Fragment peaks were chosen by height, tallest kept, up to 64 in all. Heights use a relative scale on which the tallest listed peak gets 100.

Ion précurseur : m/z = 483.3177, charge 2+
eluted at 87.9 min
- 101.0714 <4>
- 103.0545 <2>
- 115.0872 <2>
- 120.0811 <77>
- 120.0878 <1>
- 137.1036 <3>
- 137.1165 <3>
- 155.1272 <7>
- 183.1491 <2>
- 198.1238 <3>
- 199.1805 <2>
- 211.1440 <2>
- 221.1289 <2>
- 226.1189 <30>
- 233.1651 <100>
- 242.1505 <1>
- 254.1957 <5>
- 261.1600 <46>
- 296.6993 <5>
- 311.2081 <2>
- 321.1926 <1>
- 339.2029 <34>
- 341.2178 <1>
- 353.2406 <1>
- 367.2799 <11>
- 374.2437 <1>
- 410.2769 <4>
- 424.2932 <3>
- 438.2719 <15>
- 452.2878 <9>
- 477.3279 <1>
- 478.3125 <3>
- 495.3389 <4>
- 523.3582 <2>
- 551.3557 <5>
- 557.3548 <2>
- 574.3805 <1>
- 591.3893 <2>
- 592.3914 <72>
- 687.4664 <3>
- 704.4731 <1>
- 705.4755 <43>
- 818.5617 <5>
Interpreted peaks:
- 155.1272: y1 +K(+8)
- 254.1957: y2 +V
- 367.2799: y3 +I
- 495.3389: y4 +Q
- 592.3914: y5 +P
- 296.6993: y5^2
- 705.4755: y6 +I
- 353.2406: y6^2
- 818.5617: y7 +I
- 261.1600: b2 +FI
- 374.2437: b3 +I
- 137.1165: y1-18
- 477.3279: y4-18
- 478.3125: y4-17
- 233.1651: a2
- 183.1491: internal IP-28
- 198.1238: internal PQ-28
- 211.1440: internal IP
- 226.1189: internal PQ
- 242.1505: internal QI
- 339.2029: internal IPQ
- 341.2178: internal QIV
- 438.2719: internal PQIV
- 452.2878: internal IIPQ
- 101.0714: imm Q
- 120.0811: imm F
Putative peptide: FIIPQIVK(+8)
Posterior probability: 99%
PTMs: a heavy SILAC label on K8 | Molecular formula: C42[13C]6H80N8[15N]2O10 | Calculated mass: 964.6201 Da | Precursor mass error: +0.8 ppm | Bond coverage: 7 of 7 | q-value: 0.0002 | Protein match: L-lactate dehydrogenase B chain (LDHB, P07195) | Taxon: Homo sapiens | Measured neutral mass: 964.621 Da | Order taken from the database: none

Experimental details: The sample was sourced from Homo sapiens. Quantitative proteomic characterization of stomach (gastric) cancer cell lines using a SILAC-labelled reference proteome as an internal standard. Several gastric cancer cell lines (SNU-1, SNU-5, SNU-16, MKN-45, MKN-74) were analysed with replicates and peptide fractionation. Gastric cancer cell lysates mixed with a heavy SILAC-labelled reference proteome, digested, peptides fractionated, and fractions analysed by LC-MS/MS on a Q Exactive. Sample conditions: strain: SNU-1; material: cells; health: stomach cancer; fraction: fraction 7. The digestion used trypsin. Instrument = Q Exactive; fragmentation = HCD.